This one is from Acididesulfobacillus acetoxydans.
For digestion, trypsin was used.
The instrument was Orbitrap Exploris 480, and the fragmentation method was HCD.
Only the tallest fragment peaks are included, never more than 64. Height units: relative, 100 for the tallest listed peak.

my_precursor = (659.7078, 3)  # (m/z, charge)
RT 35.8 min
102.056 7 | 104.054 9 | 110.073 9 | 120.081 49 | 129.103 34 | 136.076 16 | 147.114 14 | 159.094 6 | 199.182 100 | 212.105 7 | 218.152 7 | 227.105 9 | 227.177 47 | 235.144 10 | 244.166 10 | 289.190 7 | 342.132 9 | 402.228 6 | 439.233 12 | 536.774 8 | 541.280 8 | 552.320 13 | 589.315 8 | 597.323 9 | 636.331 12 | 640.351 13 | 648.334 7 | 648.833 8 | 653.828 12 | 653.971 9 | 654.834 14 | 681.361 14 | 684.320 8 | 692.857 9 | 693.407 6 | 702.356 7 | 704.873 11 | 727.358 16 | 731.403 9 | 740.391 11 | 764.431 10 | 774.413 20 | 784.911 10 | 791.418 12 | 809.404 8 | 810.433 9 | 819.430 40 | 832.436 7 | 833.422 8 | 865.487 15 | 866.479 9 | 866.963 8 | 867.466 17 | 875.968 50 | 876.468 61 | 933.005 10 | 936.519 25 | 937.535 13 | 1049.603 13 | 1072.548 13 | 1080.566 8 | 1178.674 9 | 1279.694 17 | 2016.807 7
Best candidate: IILGTAETEIATKFAEAAK [99%]
Formula: C89H149N21O29
Calculated monoisotopic mass: 1976.0830 Da
Mass error: +9.4 ppm
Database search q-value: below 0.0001
Protein: Erythrocyte band 7 integral membrane protein (DEACI_0899, A0A8S0WHH0)
Protein positions: 226-244
Taxon: Acididesulfobacillus acetoxydans
Order taken from the database: G4-T5, T8-E9, K13-E16
Peak identities: immonium E 102.06 | immonium F 120.08 | y1-H2O 129.10 | y1 147.11 | a2 199.18 | y2 218.15 | b2 227.18 | y3 289.19 | y12++ 640.35 | y13++ 704.87 | y14++ 740.39 | y7 764.43 | y16++ 819.43 | y8 865.49 | y17-H2O++ 866.96 | y17++ 875.97 | y17++ 13C 876.47 | y9 936.52 | y10 1049.60 | y12 1279.69